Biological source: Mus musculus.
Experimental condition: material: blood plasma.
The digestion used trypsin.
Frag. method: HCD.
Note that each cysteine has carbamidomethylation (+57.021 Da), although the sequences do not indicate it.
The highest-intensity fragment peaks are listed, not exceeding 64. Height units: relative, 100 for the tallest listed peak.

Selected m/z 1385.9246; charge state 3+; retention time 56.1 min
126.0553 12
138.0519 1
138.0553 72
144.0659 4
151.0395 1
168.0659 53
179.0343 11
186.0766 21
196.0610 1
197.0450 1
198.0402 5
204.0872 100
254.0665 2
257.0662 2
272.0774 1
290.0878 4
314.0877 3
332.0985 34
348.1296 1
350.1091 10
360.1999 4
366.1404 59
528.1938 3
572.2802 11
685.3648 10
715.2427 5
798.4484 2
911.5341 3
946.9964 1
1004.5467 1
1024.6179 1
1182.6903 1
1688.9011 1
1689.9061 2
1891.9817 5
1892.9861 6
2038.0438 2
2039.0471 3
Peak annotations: 360.1999 (y3), 572.2802 (y5), 685.3648 (y6), 798.4484 (y7), 911.5341 (y8), 1024.6179 (y9), 1182.6903 (y11), 1004.5467 (b10), 138.0553 (HexNAc fragment oxonium), 144.0659 (HexNAc fragment oxonium), 168.0659 (HexNAc-2H2O oxonium), 186.0766 (HexNAc-H2O oxonium), 204.0872 (HexNAc oxonium), 366.1404 (HexHexNAc oxonium), 528.1938 (Hex2HexNAc oxonium), 1688.9011 (Y0), 1891.9817 (Y1), 2038.0438 (Y1+Fuc), 1689.9061 (Y0+i), 1892.9861 (Y1+i), 2039.0471 (Y1+Fuc+i)
Leading candidate: YTGNASALLILPDQGR with an N-glycan of about 2466 Da, composition not settled, taking the precursor as the M+1 isotope peak, high
Precursor neutral mass: 4154.752 Da